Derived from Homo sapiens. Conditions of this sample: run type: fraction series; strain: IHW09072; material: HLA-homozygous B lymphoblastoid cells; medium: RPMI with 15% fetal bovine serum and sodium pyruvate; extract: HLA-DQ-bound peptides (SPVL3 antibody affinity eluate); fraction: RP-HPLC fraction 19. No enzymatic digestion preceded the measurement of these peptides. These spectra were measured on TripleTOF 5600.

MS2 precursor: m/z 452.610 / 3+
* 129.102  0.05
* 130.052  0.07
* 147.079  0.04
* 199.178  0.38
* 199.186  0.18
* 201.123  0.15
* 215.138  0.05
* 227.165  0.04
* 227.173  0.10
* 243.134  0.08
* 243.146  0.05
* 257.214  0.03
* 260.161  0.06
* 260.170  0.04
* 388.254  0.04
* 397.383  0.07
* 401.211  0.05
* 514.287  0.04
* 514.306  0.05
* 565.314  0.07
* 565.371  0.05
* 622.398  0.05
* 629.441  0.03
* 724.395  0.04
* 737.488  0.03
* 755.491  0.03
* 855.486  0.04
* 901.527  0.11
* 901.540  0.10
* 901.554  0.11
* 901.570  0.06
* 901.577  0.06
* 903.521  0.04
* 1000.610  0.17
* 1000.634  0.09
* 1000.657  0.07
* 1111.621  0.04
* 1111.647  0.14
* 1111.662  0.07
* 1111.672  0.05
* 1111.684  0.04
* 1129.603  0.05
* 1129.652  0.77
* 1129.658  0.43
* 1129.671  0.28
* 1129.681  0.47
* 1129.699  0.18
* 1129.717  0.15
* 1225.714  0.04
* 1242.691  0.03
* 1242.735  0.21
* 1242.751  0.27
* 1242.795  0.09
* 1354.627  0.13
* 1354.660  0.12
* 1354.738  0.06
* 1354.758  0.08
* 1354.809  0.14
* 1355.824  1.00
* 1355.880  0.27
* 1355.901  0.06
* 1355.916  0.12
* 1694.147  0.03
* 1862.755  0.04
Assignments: prec at 1355.824, y10 at 1129.658, a2 at 199.178, y11 at 1242.735, y9 at 1000.610, y10-H2O at 1111.647, y8 at 901.540, b2 at 227.173, y2-NH3 at 243.134, y10²⁺ at 565.314, y1-NH3 at 130.052, y2 at 260.161, internal SGQK at 401.211, y11-NH3 at 1225.714, y1 at 147.079, b8 at 855.486, y3 at 388.254, y5 at 629.441
Peptide call: IIEVSGQKIKLQ (confidence 99%)
Modified residues: none; Chemical formula: C61H110N16O18; Calculated monoisotopic mass: 1354.8184 Da; Explained intensity: 38%; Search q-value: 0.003; Residues whose order the peaks leave open: S5-Q7